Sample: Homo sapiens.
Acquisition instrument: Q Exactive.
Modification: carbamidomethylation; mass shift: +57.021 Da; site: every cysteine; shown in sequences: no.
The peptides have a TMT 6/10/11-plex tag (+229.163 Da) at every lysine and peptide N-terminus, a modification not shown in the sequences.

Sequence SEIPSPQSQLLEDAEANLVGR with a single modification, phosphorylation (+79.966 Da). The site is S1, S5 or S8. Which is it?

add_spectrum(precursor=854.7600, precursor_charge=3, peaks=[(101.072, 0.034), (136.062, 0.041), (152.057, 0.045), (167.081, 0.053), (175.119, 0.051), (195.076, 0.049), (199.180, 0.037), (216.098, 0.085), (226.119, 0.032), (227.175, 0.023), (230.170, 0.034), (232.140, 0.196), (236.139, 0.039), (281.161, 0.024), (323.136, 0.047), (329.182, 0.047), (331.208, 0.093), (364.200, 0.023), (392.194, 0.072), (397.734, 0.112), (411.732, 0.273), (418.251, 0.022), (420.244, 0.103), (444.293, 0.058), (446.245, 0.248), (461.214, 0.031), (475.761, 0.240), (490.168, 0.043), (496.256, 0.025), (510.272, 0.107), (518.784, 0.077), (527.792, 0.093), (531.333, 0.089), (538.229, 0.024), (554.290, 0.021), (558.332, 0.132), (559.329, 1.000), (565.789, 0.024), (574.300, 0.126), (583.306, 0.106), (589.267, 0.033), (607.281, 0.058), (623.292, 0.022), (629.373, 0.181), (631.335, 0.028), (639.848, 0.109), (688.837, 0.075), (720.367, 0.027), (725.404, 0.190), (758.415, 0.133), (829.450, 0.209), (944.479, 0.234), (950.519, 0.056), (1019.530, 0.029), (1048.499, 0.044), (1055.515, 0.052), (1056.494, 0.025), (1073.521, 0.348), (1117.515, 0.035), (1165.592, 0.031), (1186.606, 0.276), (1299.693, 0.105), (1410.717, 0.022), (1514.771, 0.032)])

Result: site S5, SEIPS(+79.97)PQSQLLEDAEANLVGR. b7 at 1048.499 and y14 at 1514.771 will fit S5 but will not fit S8. The ion evidence from b2 at 446.245 and b3 at 559.329 matches a modified S5 and not a modification on S1.

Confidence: 99%
Ion assignments: 101.072 [imm Q]; 175.119 [y1]; 199.180 [internal-LL-CO]; 216.098 [internal-QS]; 226.119 [internal-PQ]; 227.175 [internal-LL]; 230.170 [cleaved tag]; 232.140 [y2]; 329.182 [internal-SQL]; 331.208 [y3]; 418.251 [a2]; 444.293 [y4]; 446.245 [b2]; 490.168 [internal-PS(+79.97)PQ]; 531.333 [a3]; 554.290 [internal-PQSQL]; 558.332 [y5]; 559.329 [b3]; 629.373 [y6]; 725.404 [b5-H3PO4]; 758.415 [y7]; 829.450 [y8]; 944.479 [y9]; 950.519 [b7-H3PO4]; 1048.499 [b7]; 1055.515 [y10-H2O]; 1056.494 [y10-NH3]; 1073.521 [y10]; 1117.515 [b8-H2O]; 1186.606 [y11]; 1299.693 [y12]; 1410.717 [y13-NH3]; 1514.771 [y14]